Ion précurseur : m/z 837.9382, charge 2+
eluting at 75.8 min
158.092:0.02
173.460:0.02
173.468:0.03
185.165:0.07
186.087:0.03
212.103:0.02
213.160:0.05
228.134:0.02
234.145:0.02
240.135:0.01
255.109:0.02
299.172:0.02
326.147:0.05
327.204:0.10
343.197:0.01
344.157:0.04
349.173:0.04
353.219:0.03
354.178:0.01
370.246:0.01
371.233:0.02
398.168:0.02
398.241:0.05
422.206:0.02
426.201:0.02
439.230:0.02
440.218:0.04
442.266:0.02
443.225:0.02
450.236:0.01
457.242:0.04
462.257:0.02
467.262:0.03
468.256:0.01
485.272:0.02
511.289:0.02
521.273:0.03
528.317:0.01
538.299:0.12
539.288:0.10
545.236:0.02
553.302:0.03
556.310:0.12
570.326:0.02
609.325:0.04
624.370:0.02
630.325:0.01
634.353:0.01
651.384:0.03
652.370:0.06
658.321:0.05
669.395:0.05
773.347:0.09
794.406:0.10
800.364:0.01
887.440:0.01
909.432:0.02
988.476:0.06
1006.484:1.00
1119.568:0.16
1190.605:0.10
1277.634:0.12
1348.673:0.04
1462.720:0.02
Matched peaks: 234.15 -> y2 +SK; 349.17 -> y3 +D; 462.26 -> y4 +I; 609.33 -> y5 +F; 794.41 -> y7 +GQ; 909.43 -> y8 +D; 1006.48 -> y9 +P; 1119.57 -> y10 +I; 1190.61 -> y11 +A; 1277.63 -> y12 +S; 1348.67 -> y13 +A; 1462.72 -> y14 +N; 213.16 -> b2 +VL; 327.20 -> b3 +N; 398.24 -> b4 +A; 485.27 -> b5 +S; 556.31 -> b6 +A; 669.40 -> b7 +I; 988.48 -> y9-H2O; 467.26 -> b5-H2O; 538.30 -> b6-H2O; 539.29 -> b6-NH3; 651.38 -> b7-H2O; 652.37 -> b7-NH3; 185.17 -> a2; 370.25 -> a4; 528.32 -> a6; 158.09 -> int. NA-CO; 186.09 -> int. NA; 228.13 -> int. LN; 299.17 -> int. LNA; 343.20 -> int. ASAI; 344.16 -> int. NASA; 398.17 -> int. PDGQ; 545.24 -> int. PDGQF; 658.32 -> int. PDGQFI
Best candidate: VLNASAIPDGQFIDSK, 99%
Modified residues: none
Formula: C74H119N19O25
Monoisotopic mass: 1673.8625 Da
Share of listed intensity explained: 81%
Bonds covered: 12 of 15
Protein: Myosin heavy chain 8 (MYH8, A0A8W4FM10)
Location: 721-736

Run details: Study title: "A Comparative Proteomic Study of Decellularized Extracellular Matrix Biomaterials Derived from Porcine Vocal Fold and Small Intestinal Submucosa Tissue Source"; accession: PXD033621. Species of origin: Sus scrofa. Vocal fold dECM made by NaCl lysis, nuclease and isopropanol washes, then cryomilling. Lysates run as a single stacking gel band, reduced with DTT, alkylated with iodoacetic acid, trypsin digested. Nano-LC C18 3 h gradient, Orbitrap Fusion, HCD top speed. Protease: trypsin. Recorded on Orbitrap Fusion.